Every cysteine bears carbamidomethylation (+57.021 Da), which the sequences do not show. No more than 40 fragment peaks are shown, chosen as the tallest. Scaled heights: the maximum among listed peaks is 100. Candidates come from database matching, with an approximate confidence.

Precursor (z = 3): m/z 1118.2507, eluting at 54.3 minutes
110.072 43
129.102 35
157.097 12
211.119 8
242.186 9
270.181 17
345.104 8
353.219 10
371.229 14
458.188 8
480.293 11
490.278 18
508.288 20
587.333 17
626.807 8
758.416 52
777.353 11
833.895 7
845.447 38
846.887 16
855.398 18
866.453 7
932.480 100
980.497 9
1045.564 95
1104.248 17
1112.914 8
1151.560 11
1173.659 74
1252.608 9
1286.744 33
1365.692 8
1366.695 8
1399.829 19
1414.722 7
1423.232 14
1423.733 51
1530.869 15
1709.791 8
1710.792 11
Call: [Carbamyl]-IITHPNFNGNTLDNDIMLIKLSSPATLNSR [high, 90%]
PTMs: carbamylation on the N-terminus; Error: +1.7 ppm; From protein: Trypsin (P00761); Location: 78-107; Protein's organism: Sus scrofa; Stretches of unproven order: P5-F7, G9-N10, D13-D15, P24-R30
Fragment matches:
110.072 43 immonium H
129.102 35 a1
157.097 12 b1
211.119 8 unassigned
242.186 9 a2
270.181 17 b2
345.104 8 int. DND
353.219 10 b3-H2O
371.229 14 b3
458.188 8 int. LDND
480.293 11 a4
490.278 18 b4-H2O
508.288 20 b4
587.333 17 y11²⁺
626.807 8 b11²⁺
758.416 52 y7
777.353 11 unassigned
833.895 7 unassigned
845.447 38 y8
846.887 16 b15-NH3²⁺
855.398 18 b15²⁺
866.453 7 b7
932.480 100 y9
980.497 9 b8
1045.564 95 y10
1104.248 17 unassigned
1112.914 8 unassigned
1151.560 11 b10
1173.659 74 y11
1252.608 9 b11
1286.744 33 y12
1365.692 8 b12
1366.695 8 b12 isotope
1399.829 19 y13
1414.722 7 y26-NH3²⁺
1423.232 14 y26²⁺
1423.733 51 b26-H2O²⁺
1530.869 15 y14
1709.791 8 b15
1710.792 11 b15 isotope

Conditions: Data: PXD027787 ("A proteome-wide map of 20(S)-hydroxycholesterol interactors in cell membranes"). The specimen is from Mus musculus. Conditions of this sample: strain: NIH3T3; material: cell lysate; extract: biotinylated 20(S)-hydroxycholesterol probe pulldown. Digested with trypsin. Fragmentation: HCD.